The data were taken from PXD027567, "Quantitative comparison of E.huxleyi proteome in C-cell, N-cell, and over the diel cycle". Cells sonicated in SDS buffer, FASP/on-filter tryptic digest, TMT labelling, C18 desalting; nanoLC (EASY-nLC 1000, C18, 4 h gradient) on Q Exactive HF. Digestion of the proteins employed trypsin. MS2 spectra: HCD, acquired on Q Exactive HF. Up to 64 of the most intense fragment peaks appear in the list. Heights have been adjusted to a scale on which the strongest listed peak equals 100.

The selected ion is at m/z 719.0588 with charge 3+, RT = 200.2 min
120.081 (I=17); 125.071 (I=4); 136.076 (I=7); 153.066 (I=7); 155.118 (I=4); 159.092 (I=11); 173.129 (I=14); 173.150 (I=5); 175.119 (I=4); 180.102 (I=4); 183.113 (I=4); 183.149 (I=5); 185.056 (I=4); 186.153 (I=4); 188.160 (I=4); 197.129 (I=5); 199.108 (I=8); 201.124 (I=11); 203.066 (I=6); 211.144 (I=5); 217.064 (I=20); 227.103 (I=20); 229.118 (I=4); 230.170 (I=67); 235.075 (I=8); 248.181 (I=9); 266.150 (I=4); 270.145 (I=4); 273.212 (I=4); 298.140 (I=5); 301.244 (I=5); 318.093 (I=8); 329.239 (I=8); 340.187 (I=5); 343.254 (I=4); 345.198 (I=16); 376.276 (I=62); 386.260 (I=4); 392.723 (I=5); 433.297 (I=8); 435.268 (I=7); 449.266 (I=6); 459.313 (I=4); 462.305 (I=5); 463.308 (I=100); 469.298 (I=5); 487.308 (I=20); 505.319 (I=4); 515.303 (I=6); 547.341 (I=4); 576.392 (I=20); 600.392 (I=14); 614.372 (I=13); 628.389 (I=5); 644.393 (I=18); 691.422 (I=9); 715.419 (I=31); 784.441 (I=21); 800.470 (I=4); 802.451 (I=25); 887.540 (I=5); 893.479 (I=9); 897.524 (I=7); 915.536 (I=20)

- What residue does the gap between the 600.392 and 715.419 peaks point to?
  Difference 115.027, in line with aspartate (D) (residue mass 115.027).

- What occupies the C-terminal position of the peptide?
  Lysine (K).

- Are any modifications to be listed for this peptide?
  Yes. The peptide carries the following: a TMT 6/10/11-plex tag on the N-terminus, oxidation on M8 and a TMT 6/10/11-plex tag on K16.

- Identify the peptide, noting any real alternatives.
  1) (tmt)-VGTLDSLM(ox)SLSDDISK(tmt) (99%)

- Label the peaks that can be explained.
  y1: 376.276
y2: 463.308
y3: 576.392
y4: 691.422
y6: 893.479
b1: 329.239
b2: 386.260
b3: 487.308
b4: 600.392
b5: 715.419
b6: 802.451
b7: 915.536
b3-H2O: 469.298
b6-H2O: 784.441
b7-H2O: 897.524
a1: 301.244
a3: 459.313
a7: 887.540
internal SL-CO: 173.129
internal SL-H2O: 183.113
internal DS-H2O: 185.056
internal SL: 201.124
internal DS: 203.066
internal M(ox)S-H2O: 217.064
internal LD: 229.118
internal M(ox)S: 235.075
internal SDD: 318.093
whole tag: 230.170

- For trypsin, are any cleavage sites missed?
  No.

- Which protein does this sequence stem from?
  V-type proton ATPase subunit C (EHUX00137_LOCUS13884, A0A6U8TSC9), residues 43 to 58 (other genes whose proteins hold it: 1).

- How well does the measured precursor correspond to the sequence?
  The theoretical m/z is 719.0571, which gives an error of +2.3 ppm.

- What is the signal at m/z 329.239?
  m/z 329.239: b1, the first residue (V), charge 1+.